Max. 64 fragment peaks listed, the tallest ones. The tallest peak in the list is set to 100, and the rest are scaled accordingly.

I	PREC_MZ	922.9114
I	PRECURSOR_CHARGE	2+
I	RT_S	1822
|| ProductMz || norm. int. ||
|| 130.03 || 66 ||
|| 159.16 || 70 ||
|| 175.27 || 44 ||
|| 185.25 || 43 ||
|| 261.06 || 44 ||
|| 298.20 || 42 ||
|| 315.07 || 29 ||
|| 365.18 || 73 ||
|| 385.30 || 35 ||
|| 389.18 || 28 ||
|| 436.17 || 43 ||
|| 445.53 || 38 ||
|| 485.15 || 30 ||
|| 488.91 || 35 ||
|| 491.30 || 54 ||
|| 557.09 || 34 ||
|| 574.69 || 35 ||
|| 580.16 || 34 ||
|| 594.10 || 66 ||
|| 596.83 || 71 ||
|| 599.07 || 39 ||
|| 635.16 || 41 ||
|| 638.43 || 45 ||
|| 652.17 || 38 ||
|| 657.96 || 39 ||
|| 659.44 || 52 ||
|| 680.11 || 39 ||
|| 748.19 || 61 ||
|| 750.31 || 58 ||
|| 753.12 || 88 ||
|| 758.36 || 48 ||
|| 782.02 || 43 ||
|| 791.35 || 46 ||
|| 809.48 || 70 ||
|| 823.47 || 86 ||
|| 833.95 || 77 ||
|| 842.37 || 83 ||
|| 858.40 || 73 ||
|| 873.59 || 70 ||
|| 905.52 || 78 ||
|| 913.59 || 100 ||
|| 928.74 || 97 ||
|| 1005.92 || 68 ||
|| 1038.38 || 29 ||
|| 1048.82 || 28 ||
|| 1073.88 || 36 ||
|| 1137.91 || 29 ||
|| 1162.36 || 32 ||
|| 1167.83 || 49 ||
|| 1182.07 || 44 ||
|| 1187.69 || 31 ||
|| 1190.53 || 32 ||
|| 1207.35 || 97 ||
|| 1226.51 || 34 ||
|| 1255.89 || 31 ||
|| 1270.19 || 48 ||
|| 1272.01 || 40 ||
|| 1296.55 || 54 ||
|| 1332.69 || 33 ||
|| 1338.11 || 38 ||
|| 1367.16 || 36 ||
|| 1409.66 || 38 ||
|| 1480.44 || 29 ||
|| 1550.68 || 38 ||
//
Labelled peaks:
913.59  prec-H2O++
1207.35  b10
753.12  y7
365.18  y3
594.10  y10++
758.36  y13++
436.17  y4
1409.66  b12
1187.69  y10
1480.44  b13
Call: LSEQAERYDDMAASMK
Confidence: 99%
Other possibilities: none found
Modified residues: none | Elemental formula: C75H121N21O29S2 | Calculated mass: 1843.8080 Da | Precursor error: +0.1 ppm | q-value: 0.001 | Order taken from the database: L1-E3, Q4-E6, R7-D9, M11-A12, S14-K16

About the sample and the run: In terms of species, the sample is from Xenopus laevis. The sample: material: egg extract; extract: biotinylated H3.3 N-terminal tail peptide pull-down, streptavidin beads. The digestion used trypsin. Fragmentation: HCD; instrument: Orbitrap Fusion. Fragment masses are of low resolution, good to about 0.5 m/z.